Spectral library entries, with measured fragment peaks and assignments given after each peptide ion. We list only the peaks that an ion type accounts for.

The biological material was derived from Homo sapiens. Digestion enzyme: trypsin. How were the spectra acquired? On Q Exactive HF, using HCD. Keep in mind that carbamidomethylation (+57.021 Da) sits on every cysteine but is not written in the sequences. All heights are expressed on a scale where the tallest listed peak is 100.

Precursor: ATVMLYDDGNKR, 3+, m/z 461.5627
	mz:217.138; y:100; label:int ML-CO
	mz:589.307; y:98; label:y_5
	mz:704.334; y:98; label:y_6
	mz:867.399; y:97; label:y_7
	mz:136.076; y:80; label:immonium Y
	mz:474.280; y:69; label:y_4
	mz:203.122; y:58; label:int VM-CO
	mz:145.098; y:53; label:a_2
	mz:231.116; y:45; label:int VM
	mz:173.129; y:41; label:int TV-CO
	mz:175.120; y:34; label:y_1
	mz:249.161; y:34; label:int LY-CO
	mz:245.133; y:33; label:int ML
	mz:173.092; y:32; label:b_2
	mz:434.203; y:31; label:y_7++
	mz:254.150; y:31; label:b_3-H2O
	mz:980.482; y:31; label:y_8
	mz:104.054; y:30; label:immonium M
	mz:155.082; y:25; label:b_2-H2O
	mz:490.745; y:24; label:y_8++
	mz:295.158; y:18; label:y_5++
	mz:201.125; y:16; label:int TV
	mz:352.671; y:15; label:y_6++
	mz:556.268; y:11; label:y_9++
	mz:571.296; y:10; label:y_5-H2O
	mz:849.392; y:9; label:y_7-H2O
	mz:277.155; y:9; label:int LY
	mz:686.323; y:9; label:y_6-H2O
	mz:279.101; y:5; label:int YD
	mz:183.113; y:5; label:int TV-H2O
	mz:1111.522; y:5; label:y_9
	mz:344.202; y:4; label:int VML
	mz:303.213; y:4; label:y_2
	mz:850.379; y:4; label:y_7-NH3
	mz:237.644; y:4; label:y_4++
	mz:425.192; y:3; label:y_7-H2O++
	mz:457.256; y:3; label:y_4-NH3
	mz:251.104; y:3; label:int YD-CO
	mz:286.645; y:3; label:y_5-NH3++
	mz:272.161; y:3; label:b_3
	mz:209.130; y:3; label:y_3++
	mz:417.256; y:3; label:y_3
	mz:332.163; y:3; label:int TVM
Certainty: 0.99

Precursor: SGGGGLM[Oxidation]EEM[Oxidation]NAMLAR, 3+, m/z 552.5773
	mz:490.283; y:100; label:y_4
	mz:359.241; y:63; label:y_3
	mz:675.365; y:49; label:y_6
	mz:175.120; y:46; label:y_1
	mz:145.062; y:45; label:b_2
	mz:561.320; y:42; label:y_5
	mz:246.157; y:33; label:y_2
	mz:117.067; y:27; label:a_2
	mz:758.403; y:22; label:y_7-CH4SO
	mz:411.200; y:21; label:b_6-H2O
	mz:277.086; y:17; label:int M[Oxidation]E
	mz:401.215; y:16; label:a_6
	mz:429.211; y:15; label:b_6
	mz:298.116; y:14; label:b_5-H2O
	mz:822.405; y:13; label:y_7
	mz:158.093; y:13; label:y_1-NH3
	mz:229.132; y:13; label:y_2-NH3
	mz:388.117; y:12; label:int M[Oxidation]EE-H2O
	mz:1016.491; y:12; label:y_9-CH4SO
	mz:658.336; y:12; label:y_6-NH3
	mz:406.128; y:12; label:int M[Oxidation]EE
	mz:202.083; y:10; label:b_3
	mz:316.128; y:10; label:b_5
	mz:558.236; y:9; label:b_7-H2O
	mz:512.248; y:8; label:b_7-CH4SO
	mz:576.245; y:8; label:b_7
	mz:1080.473; y:7; label:y_9
	mz:342.216; y:7; label:y_3-NH3
	mz:834.338; y:7; label:b_9
	mz:184.073; y:7; label:b_3-H2O
	mz:705.286; y:6; label:b_8
	mz:262.087; y:6; label:int M[Oxidation]N
	mz:228.135; y:6; label:int GGL
	mz:172.073; y:4; label:int GGG
	mz:316.168; y:3; label:int AML
	mz:229.093; y:3; label:int GGGG
	mz:249.092; y:3; label:int M[Oxidation]E-CO
Certainty: 0.99

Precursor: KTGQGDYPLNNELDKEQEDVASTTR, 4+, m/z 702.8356
	mz:750.343; y:100; label:b_7
	mz:535.285; y:96; label:y_5
	mz:464.246; y:52; label:y_4
	mz:749.380; y:30; label:y_7
	mz:634.350; y:30; label:y_6
	mz:960.482; y:29; label:b_9
	mz:587.280; y:27; label:b_6
	mz:1006.485; y:26; label:y_9
	mz:1135.528; y:25; label:y_10
	mz:878.427; y:22; label:y_8
	mz:746.376; y:18; label:y_13++
	mz:867.911; y:15; label:y_15++
	mz:377.215; y:15; label:y_3
	mz:924.927; y:13; label:y_16++
	mz:325.187; y:12; label:int PLN
	mz:732.335; y:12; label:b_7-H2O
	mz:358.138; y:12; label:int NNE
	mz:1378.650; y:12; label:y_12
	mz:1088.000; y:12; label:b_19++
	mz:244.093; y:11; label:int NE
	mz:689.827; y:10; label:y_12++
	mz:424.203; y:10; label:b_8++
	mz:229.094; y:10; label:int NN
	mz:859.409; y:8; label:y_15-NH3++
	mz:632.312; y:6; label:y_11++
	mz:1263.608; y:6; label:y_11
	mz:801.886; y:5; label:y_14-H2O++
	mz:1074.519; y:5; label:b_10
	mz:276.168; y:5; label:y_2
	mz:916.422; y:5; label:y_16-NH3++
	mz:737.861; y:5; label:y_13-NH3++
	mz:989.464; y:5; label:y_9-NH3
Certainty: 0.99